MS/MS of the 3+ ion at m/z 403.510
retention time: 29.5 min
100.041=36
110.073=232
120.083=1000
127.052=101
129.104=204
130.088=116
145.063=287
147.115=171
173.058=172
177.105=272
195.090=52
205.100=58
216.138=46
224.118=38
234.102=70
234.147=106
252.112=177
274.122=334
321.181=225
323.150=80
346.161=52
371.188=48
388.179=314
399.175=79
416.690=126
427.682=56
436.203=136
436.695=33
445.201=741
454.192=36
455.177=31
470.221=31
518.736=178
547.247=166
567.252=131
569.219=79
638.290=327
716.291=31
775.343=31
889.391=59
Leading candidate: N[Deamidated]GFGGHAMDSSK
Chance of being right: 0.99
Modified residues: deamidation on N1; Formula: C49H73N15O19S; Monoisotopic mass: 1207.4928 Da; Matched intensity: 83%; Backbone bonds with an ion: 10 of 11; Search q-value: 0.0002; Protein match: Decarboxylating 6-phosphogluconate dehydrogenase (gnd, A0AB35G114); Residues: 291-302; Taxon: Leuconostoc gelidum; Precursor neutral mass: 1207.508 Da; Stretches of unproven order: M8-D9
Identified fragments: 120.083 is F immonium; 445.201 is y9++; 638.290 is y6; 388.179 is y7++; 145.063 is a2; 177.105 is internal-GF-CO; 110.073 is H immonium; 321.181 is y3; 129.104 is y1-H2O; 518.736 is y10++; 252.112 is internal-GGH; 173.058 is b2; 147.115 is y1; 547.247 is y11++; 567.252 is y5; 416.690 is y8++; 130.088 is y1-NH3; 234.147 is y2; 323.150 is internal-GGHA; 889.391 is y9; 205.100 is internal-GF; 346.161 is y10+++; 195.090 is internal-GH; 216.138 is y2-H2O; 775.343 is y7; 455.177 is internal-HAMD

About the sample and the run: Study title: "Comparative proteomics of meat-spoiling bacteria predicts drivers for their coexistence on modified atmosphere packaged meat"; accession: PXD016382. Sample details: material: bacterial cells; medium: meat simulation medium; time: exponential growth phase. The peptides result from digestion with trypsin. Precursors were fragmented using HCD; instrument: Q Exactive HF-X.